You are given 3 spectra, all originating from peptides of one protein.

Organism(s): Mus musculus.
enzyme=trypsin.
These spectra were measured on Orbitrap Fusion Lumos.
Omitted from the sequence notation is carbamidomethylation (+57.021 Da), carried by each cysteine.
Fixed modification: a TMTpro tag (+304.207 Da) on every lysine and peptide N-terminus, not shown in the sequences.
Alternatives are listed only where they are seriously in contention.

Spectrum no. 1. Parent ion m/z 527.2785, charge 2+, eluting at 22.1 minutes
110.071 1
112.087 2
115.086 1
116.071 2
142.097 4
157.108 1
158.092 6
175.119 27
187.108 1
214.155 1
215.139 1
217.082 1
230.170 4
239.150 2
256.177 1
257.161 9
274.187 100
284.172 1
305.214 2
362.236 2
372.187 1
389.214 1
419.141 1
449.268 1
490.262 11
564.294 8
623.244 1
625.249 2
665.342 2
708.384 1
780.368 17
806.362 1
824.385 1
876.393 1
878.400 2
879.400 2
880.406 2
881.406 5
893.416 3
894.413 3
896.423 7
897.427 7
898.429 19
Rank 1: GSDTDVR
Match probability: 0.99
Marked peaks:
274.187 y2
175.119 y1
780.368 b5
490.262 y4
257.161 y2-NH3
564.294 b3
158.092 y1-NH3
362.236 b1
665.342 b4
305.214 tag ion
112.087 imm R-NH3
449.268 b2
256.177 y2-H2O
217.082 int DT
372.187 y3-NH3
157.108 y1-H2O
419.141 int SDTD
389.214 y3

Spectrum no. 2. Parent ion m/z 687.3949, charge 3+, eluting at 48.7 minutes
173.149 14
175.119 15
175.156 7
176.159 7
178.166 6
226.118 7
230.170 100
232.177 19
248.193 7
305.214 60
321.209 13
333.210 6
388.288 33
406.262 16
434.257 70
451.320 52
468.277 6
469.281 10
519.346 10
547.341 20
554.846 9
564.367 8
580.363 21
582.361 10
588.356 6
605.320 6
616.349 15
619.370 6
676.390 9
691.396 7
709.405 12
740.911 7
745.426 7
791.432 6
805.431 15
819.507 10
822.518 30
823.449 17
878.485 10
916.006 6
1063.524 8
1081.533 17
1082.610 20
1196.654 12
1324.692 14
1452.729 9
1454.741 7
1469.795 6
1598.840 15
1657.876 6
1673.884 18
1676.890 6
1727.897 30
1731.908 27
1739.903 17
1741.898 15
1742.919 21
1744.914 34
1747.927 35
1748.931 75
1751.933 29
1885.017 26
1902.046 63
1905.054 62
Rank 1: ELKEENEEK
Match probability: 0.99
Marked peaks:
434.257 b1
305.214 tag ion
451.320 y1
580.363 y2
547.341 b2
823.449 y4
1081.533 y6
406.262 a1
805.431 b8²⁺
709.405 y3
519.346 a2
676.390 b6²⁺
554.846 b4²⁺
1063.524 y6-H2O
691.396 y3-H2O
740.911 b7²⁺
619.370 b5²⁺

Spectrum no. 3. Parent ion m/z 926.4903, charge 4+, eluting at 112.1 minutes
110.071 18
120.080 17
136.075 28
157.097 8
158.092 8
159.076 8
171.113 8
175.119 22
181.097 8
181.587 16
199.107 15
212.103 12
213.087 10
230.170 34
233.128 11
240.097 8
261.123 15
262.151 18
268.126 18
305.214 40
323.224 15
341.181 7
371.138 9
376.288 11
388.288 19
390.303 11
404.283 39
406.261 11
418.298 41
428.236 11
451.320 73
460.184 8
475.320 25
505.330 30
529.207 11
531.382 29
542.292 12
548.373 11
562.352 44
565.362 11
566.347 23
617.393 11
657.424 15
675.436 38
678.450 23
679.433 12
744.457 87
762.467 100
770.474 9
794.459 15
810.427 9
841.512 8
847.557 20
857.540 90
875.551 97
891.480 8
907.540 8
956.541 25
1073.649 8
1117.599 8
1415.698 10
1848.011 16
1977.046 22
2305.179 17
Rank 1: ILFYDSEQDKEQSNPYMVLDIDK
Match probability: 0.99
Marked peaks:
451.320 y1
418.298 b1
305.214 tag ion
531.382 b2
136.075 imm Y
956.541 b5
566.347 y2
678.450 b3
1977.046 b11
120.080 imm F
1848.011 b10
794.459 y4
679.433 y3
390.303 a1
1415.698 b9
907.540 y5
841.512 b4

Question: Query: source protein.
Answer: Rho-associated protein kinase 2 (Rock2, P70336).

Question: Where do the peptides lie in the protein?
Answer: ELKEENEEK (882-890), GSDTDVR (1051-1057), ILFYDSEQDKEQSNPYMVLDIDK (1182-1204).

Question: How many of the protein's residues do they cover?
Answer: The covered part amounts to 39 of 1388 residues (3%).